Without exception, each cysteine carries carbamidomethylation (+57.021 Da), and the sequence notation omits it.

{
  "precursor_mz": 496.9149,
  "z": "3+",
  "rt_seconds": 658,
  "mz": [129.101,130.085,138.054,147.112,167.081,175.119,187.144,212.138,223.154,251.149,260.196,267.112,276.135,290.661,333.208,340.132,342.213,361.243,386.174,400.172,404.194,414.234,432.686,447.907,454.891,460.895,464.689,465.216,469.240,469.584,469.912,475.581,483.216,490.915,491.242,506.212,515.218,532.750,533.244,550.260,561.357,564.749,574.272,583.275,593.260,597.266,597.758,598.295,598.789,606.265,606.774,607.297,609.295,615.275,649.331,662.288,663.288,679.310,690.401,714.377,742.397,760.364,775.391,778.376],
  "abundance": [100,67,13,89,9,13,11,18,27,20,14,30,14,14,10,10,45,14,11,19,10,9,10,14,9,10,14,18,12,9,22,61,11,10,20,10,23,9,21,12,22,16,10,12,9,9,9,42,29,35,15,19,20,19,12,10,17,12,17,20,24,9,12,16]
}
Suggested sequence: M(+15.99)KQEEHETVTIK
Confidence in the match: 0.99
Chemical formula: C62H105N17O23S | Theoretical neutral mass: 1487.7290 Da | Mass error: -4.1 ppm | Share of listed intensity explained: 57% | Backbone bonds with an ion: 10 of 11 | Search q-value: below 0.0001 | Taxon: Caenorhabditis elegans | Neutral mass: 1487.723 Da | Order taken from the database: M1-K2
Peak assignments:
129.101,y1-H2O
130.085,y1-NH3
147.112,y1
212.138,b2-CH4SO
260.196,y2
276.135,b2
361.243,y3
400.172,b6++
404.194,b3
414.234,y7++
464.689,b7++
469.240,b4-CH4SO
475.581,parent-CH4SO+++
490.915,parent-H2O+++
491.242,parent-NH3+++
506.212,b8-H2O++
515.218,b8++
533.244,b4
561.357,y5
564.749,b9++
598.295,y10-H2O++
598.789,y10-NH3++
606.265,b10-H2O++
607.297,y10++
615.275,b10++
690.401,y6

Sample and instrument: The biological source of the sample is Caenorhabditis elegans. The sample: material: embryos; treatment: heat stress (26 °C); extract: GFP-Trap immunoprecipitation. The proteins were cleaved with trypsin. Mass spectrometer: Orbitrap Exploris 480. Fragmentation method: HCD.